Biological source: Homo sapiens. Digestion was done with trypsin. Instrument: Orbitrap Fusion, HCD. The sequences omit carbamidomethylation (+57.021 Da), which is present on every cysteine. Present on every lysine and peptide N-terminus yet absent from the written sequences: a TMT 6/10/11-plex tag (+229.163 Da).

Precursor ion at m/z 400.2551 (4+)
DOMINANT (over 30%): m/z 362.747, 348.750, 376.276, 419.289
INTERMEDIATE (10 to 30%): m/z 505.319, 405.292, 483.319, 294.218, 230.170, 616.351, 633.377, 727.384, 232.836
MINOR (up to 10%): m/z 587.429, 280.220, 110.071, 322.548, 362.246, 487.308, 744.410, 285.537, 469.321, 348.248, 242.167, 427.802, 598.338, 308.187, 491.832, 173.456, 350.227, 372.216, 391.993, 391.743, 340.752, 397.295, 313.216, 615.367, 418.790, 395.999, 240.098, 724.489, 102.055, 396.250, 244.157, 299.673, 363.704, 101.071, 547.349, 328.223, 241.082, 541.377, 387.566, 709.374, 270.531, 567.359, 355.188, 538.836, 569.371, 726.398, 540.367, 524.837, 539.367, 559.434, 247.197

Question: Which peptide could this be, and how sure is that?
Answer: KHLQQEK
ID confidence: high

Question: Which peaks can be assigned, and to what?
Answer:
- immonium Q, 101.071
- immonium E, 102.055
- immonium H, 110.071
- tag ion, 230.170
- b2+++, 242.167
- y2-H2O++, 244.157
- b1++, 294.218
- y3-H2O++, 308.187
- b4+++, 322.548
- b2++, 362.747
- y4-H2O++, 372.216
- y1, 376.276
- precursor-NH3++++, 395.999
- precursor-NH3++++ iso1, 396.250
- b3++, 419.289
- b4++, 483.319
- y2-H2O, 487.308
- y2, 505.319
- b5-NH3++, 538.836
- b5++, 547.349
- a1, 559.434
- b1, 587.429
- y3-H2O, 615.367
- y3-NH3, 616.351
- y3, 633.377
- b2, 724.489
- y4-NH3, 744.410

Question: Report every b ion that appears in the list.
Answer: b1, b2, b3, b4 and b5.

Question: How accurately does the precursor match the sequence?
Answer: The theoretical m/z is 400.2553, which gives an error of -0.4 ppm.

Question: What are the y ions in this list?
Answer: y1, y2 and y3.